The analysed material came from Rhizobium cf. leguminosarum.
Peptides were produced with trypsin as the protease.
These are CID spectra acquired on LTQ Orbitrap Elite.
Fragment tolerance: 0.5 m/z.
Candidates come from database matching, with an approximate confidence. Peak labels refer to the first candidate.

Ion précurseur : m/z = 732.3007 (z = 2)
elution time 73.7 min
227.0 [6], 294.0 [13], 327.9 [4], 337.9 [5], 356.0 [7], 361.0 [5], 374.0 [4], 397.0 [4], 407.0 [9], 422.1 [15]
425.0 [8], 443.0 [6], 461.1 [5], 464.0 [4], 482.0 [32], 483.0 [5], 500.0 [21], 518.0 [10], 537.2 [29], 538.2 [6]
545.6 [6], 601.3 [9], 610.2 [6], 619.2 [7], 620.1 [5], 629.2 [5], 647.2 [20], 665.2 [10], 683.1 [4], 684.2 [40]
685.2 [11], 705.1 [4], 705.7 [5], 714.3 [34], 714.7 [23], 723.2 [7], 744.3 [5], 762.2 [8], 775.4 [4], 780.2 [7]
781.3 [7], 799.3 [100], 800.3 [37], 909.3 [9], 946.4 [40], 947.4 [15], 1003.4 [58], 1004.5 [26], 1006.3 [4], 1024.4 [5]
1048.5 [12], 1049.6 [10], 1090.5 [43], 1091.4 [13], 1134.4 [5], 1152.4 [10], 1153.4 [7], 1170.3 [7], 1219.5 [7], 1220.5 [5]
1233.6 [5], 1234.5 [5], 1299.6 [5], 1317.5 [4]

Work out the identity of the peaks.
y2 +FK = 294.0; y4 +GA = 422.1; y5 +D = 537.2; y6 +F = 684.2; y7 +D = 799.3; y8 +F = 946.4; y9 +G = 1003.4; y10 +S = 1090.5; y10++ = 545.6; y11 +E = 1219.5; y11++ = 610.2; b3 +EDE = 374.0; b4 +S = 461.1; b5 +G = 518.0; b6 +F = 665.2; b7 +D = 780.2; b11 = 1170.3; y11-H2O++ = 601.3; b2-H2O = 227.0; b3-H2O = 356.0; b5-H2O = 500.0; b6-H2O = 647.2; b7-H2O = 762.2; b8-H2O = 909.3; b9-H2O = 1024.4; b11-H2O = 1152.4; parent-H2O++ = 723.2; y5 M+1 = 538.2; y6 M+1 = 685.2; y7 M+1 = 800.3; y8 M+1 = 947.4; y9 M+1 = 1004.5; y10 M+1 = 1091.4; b11-H2O M+1 = 1153.4; y11 M+1 = 1220.5

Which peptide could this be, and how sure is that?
{"EDESGFDFDGAFK": "confident"}

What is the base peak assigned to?
At m/z 799.3 the ion is y7, which denotes the last 7 residues (DFDGAFK), charge 1+.

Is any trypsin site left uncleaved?
Count: 0.

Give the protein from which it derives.
YdgA family protein (A4A59_11580, A0A154INN9, Rhizobium leguminosarum), residues 168 to 180; it is shared, with other genes numbering 19.